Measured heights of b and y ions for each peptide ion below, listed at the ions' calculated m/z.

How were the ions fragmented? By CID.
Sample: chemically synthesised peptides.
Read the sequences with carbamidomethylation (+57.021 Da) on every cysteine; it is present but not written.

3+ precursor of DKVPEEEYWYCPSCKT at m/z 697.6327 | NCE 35
458.189   143 <y7^2+>
551.228   286 <y8^2+>
588.764   428 <b9^2+>
592.276   857 <y5>
632.760   143 <y9^2+>
670.296   857 <b10^2+>
750.311   1000 <b11^2+>
752.307   571 <y6>
874.850   428 <y13^2+>
915.370   428 <y7>
922.369   714 <b14^2+>
986.416   571 <b15^2+>
990.441   143 <b8>
1101.449   143 <y8>

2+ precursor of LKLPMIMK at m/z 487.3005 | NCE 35
242.186   240 <b2>
261.643   20 <y4^2+>
278.153   10 <y2>
355.270   170 <b3>
391.237   10 <y3>
430.758   170 <y7^2+>
619.331   540 <y5>
696.448   20 <b6>
732.415   1000 <y6>
827.488   50 <b7>
860.510   10 <y7>

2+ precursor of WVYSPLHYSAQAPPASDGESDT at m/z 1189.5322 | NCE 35
623.216   10 <y6>
710.247   40 <y7>
878.337   60 <y9>
883.446   10 <b7>
921.911   10 <y18^2+>
975.390   1000 <y10>
1028.974   30 <b19^2+>
1046.509   180 <b8>
1072.490   20 <b20^2+>
1133.542   40 <b9>
1174.486   10 <y12>
1204.579   20 <b10>
1245.523   20 <y13>
1332.637   170 <b11>
1403.674   800 <b12>
1500.727   40 <b13>
1632.677   10 <y16>
1668.817   60 <b15>
1755.849   20 <b16>
1842.814   40 <y18>
1870.876   10 <b17>

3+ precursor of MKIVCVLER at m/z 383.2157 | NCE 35
175.119   40 <y1>
209.126   110 <y3^2+>
258.661   40 <y4^2+>
260.143   40 <b2>
304.162   340 <y2>
316.667   360 <b5^2+>
338.676   200 <y5^2+>
366.201   230 <b6^2+>
373.227   60 <b3>
388.210   10 <y6^2+>
417.246   840 <y3>
422.743   80 <b7^2+>
444.752   60 <y7^2+>
472.295   80 <b4>
487.264   30 <b8^2+>
508.800   1000 <y8^2+>
516.314   360 <y4>
632.326   190 <b5>
676.345   30 <y5>
731.394   110 <b6>

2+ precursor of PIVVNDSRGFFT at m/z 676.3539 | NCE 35
211.144   100 <b2>
267.134   90 <y2>
310.213   200 <b3>
409.281   90 <b4>
469.756   60 <b9^2+>
471.224   20 <y4>
521.751   10 <y9^2+>
523.324   30 <b5>
543.291   340 <b10^2+>
571.285   20 <y10^2+>
616.825   1000 <b11^2+>
627.325   30 <y5>
638.351   160 <b6>
714.357   200 <y6>
829.384   110 <y7>
881.484   120 <b8>
938.505   40 <b9>
943.427   390 <y8>
1042.495   420 <y9>
1085.574   380 <b10>
1141.564   470 <y10>
1232.642   30 <b11>
1254.648   20 <y11>

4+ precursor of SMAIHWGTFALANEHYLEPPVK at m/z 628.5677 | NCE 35
219.080   40 <b2>
290.117   10 <b3>
440.287   40 <y4>
442.708   10 <b8^2+>
470.586   60 <y12^3+>
491.771   10 <y8^2+>
494.265   40 <y13^3+>
516.242   40 <b9^2+>
540.260   20 <b5>
543.287   40 <y14^3+>
551.761   40 <b10^2+>
556.293   30 <y9^2+>
569.329   20 <y5>
576.970   20 <y15^3+>
595.977   20 <y16^3+>
608.303   70 <b11^2+>
610.619   170 <b16^3+>
613.314   120 <y10^2+>
648.833   130 <y11^2+>
658.004   20 <y17^3+>
682.413   10 <y6>
703.690   40 <y18^3+>
705.375   130 <y12^2+>
726.339   10 <b6>
740.893   260 <y13^2+>
765.364   1000 <b14^2+>
783.361   10 <b7>
808.744   40 <y21^3+>
814.428   80 <y14^2+>
833.893   20 <b15^2+>
884.408   50 <b8>
893.462   20 <y16^2+>
986.502   20 <y17^2+>
1102.514   20 <b10>

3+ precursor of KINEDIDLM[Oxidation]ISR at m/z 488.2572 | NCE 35
175.119   50 <y1>
188.121   10 <y3^2+>
242.186   20 <b2>
261.639   110 <y4^2+>
262.151   410 <y2>
300.653   20 <b5^2+>
318.181   350 <y5^2+>
356.229   30 <b3>
357.195   90 <b6^2+>
375.235   1000 <y3>
414.709   160 <b7^2+>
432.236   40 <y7^2+>
471.251   400 <b8^2+>
522.270   790 <y4>
544.768   480 <b9^2+>
554.271   10 <y9^2+>
600.299   220 <b5>
601.310   360 <b10^2+>
611.293   30 <y10^2+>
635.354   180 <y5>
644.826   70 <b11^2+>
667.835   10 <y11^2+>
713.383   200 <b6>
750.381   190 <y6>
828.410   500 <b7>
941.494   100 <b8>
1088.529   50 <b9>

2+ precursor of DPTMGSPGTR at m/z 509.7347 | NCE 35
175.119   41 <y1>
213.087   61 <b2>
259.140   41 <y5^2+>
276.167   61 <y2>
287.651   20 <y6^2+>
314.135   224 <b3>
333.188   41 <y3>
403.695   204 <y8^2+>
430.241   265 <y4>
445.175   347 <b4>
452.221   224 <y9^2+>
502.197   163 <b5>
517.273   163 <y5>
574.294   1000 <y6>
589.229   163 <b6>
686.281   82 <b7>
705.335   306 <y7>
743.303   265 <b8>
806.383   143 <y8>
844.351   41 <b9>

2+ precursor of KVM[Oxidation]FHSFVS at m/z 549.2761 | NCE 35
205.118   30 <y2>
373.686   40 <b6^2+>
375.206   20 <b3>
439.219   20 <y4>
447.221   340 <b7^2+>
496.755   1000 <b8^2+>
522.274   200 <b4>
576.278   10 <y5>
659.333   80 <b5>
723.346   20 <y6>
746.365   50 <b6>
870.381   20 <y7>
893.434   90 <b7>
969.450   30 <y8>

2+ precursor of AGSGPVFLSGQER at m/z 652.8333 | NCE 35
273.119   20 <b4>
304.162   40 <y2>
432.220   50 <y3>
469.241   100 <b6>
489.242   380 <y4>
516.777   350 <y9^2+>
545.288   300 <y10^2+>
576.274   900 <y5>
588.804   180 <y11^2+>
616.309   120 <b7>
617.315   80 <y12^2+>
689.358   800 <y6>
729.393   190 <b8>
816.425   110 <b9>
836.426   1000 <y7>
873.446   20 <b10>
935.495   90 <y8>
1001.505   30 <b11>
1032.547   270 <y9>
1089.569   50 <y10>
1130.548   40 <b12>

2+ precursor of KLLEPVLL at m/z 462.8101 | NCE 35
132.102   40 <y1>
242.186   10 <b2>
245.186   350 <y2>
340.721   20 <b6^2+>
355.270   100 <b3>
397.263   420 <b7^2+>
441.307   420 <y4>
484.313   420 <b4>
570.350   100 <y5>
680.434   650 <b6>
683.434   20 <y6>
793.518   1000 <b7>

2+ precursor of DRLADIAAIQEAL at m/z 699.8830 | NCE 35
203.139   10 <y2>
332.182   40 <y3>
385.219   10 <b3>
413.725   10 <b8^2+>
456.257   70 <b4>
460.240   300 <y4>
470.267   60 <b9^2+>
534.296   50 <b10^2+>
571.283   70 <b5>
573.324   160 <y5>
598.817   670 <b11^2+>
634.336   1000 <b12^2+>
642.370   40 <y12^2+>
644.361   130 <y6>
684.367   220 <b6>
715.398   90 <y7>
755.405   280 <b7>
826.442   380 <b8>
828.483   60 <y8>
939.526   930 <b9>
943.509   40 <y9>
1067.584   190 <b10>
1127.631   10 <y11>
1196.627   90 <b11>
1267.664   30 <b12>

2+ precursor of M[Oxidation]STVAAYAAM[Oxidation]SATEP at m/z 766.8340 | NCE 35
245.113   34 <y2>
336.122   17 <b3>
346.161   34 <y3>
417.198   69 <y4>
435.191   86 <b4>
504.230   86 <y5>
506.228   103 <b5>
577.265   310 <b6>
651.265   379 <y6>
722.303   1000 <y7>
740.328   707 <b7>
793.340   310 <y8>
811.365   138 <b8>
882.403   138 <b9>
956.403   241 <y9>
1027.440   86 <y10>
1029.438   103 <b10>
1098.477   69 <y11>
1116.470   17 <b11>
1187.507   138 <b12>
1288.555   138 <b13>
1417.597   500 <b14>

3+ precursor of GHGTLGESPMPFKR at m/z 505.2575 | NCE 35
195.088   146 <b2>
274.171   83 <y4^2+>
339.691   21 <y5^2+>
388.218   229 <y6^2+>
418.698   104 <b9^2+>
431.734   500 <y7^2+>
466.241   42 <b5>
484.219   62 <b10^2+>
496.255   62 <y8^2+>
524.766   83 <y9^2+>
547.335   396 <y4>
581.308   83 <y10^2+>
631.832   104 <y11^2+>
652.305   208 <b7>
660.342   1000 <y12^2+>
678.376   42 <y5>
739.337   125 <b8>
775.428   125 <y6>
862.460   21 <y7>
967.430   21 <b10>